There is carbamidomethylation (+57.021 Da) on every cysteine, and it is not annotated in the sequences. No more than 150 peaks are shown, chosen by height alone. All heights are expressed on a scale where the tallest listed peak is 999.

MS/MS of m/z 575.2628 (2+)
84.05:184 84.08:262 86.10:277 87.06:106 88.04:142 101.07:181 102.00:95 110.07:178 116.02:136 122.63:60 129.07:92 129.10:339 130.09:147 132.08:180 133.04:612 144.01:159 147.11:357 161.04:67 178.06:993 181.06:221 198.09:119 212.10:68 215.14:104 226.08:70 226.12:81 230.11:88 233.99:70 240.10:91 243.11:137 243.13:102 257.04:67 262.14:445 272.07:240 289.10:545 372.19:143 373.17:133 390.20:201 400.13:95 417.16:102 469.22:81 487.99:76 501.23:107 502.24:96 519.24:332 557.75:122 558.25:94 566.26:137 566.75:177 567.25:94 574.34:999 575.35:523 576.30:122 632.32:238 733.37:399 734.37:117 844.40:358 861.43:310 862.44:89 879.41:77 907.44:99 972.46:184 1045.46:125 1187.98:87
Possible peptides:
- CQQTLEQDK (very high)
Modifications: only the fixed ones; Theoretical neutral mass: 1148.5132 Da; Share of listed intensity explained: 57%; Bonds covered: 7 of 8; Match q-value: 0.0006; Observed mass: 1148.511 Da; Peptide ends: one end was not made by the enzyme; Order not fixed by the main ion series: C1-Q2
Peak annotations:
| m/z | ion |
|---|---|
| 147.11 | y1 |
| 262.14 | y2 |
| 390.20 | y3 |
| 519.24 | y4 |
| 632.32 | y5 |
| 733.37 | y6 |
| 861.43 | y7 |
| 289.10 | b2 |
| 417.16 | b3 |
| 129.10 | y1-18 |
| 130.09 | y1-17 |
| 372.19 | y3-18 |
| 373.17 | y3-17 |
| 501.23 | y4-18 |
| 844.40 | y7-17 |
| 972.46 | y8-17 |
| 272.07 | b2-17 |
| 400.13 | b3-17 |
| 133.04 | a1 |
| 566.26 | p-18^2 |
| 566.75 | p-17^2 |
| 212.10 | int QT-18 |
| 215.14 | int TL |
| 230.11 | int QT |
| 243.13 | int LE |
| 84.05 | imm E-18 |
| 84.08 | imm K-17 |
| 86.10 | imm L/I |
| 88.04 | imm D |
| 101.07 | imm Q |
| 567.25 | p-17^2+i |
| 734.37 | y6+i |
| 862.44 | y7+i |

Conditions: The runs appear to be proteomic (1 µg total) injections of what may be sand samples, possibly extracted with acetic acid. They fall into two groups (e1 and e2) with three runs each. For digestion, trypsin was used. Which fragmentation method? HCD.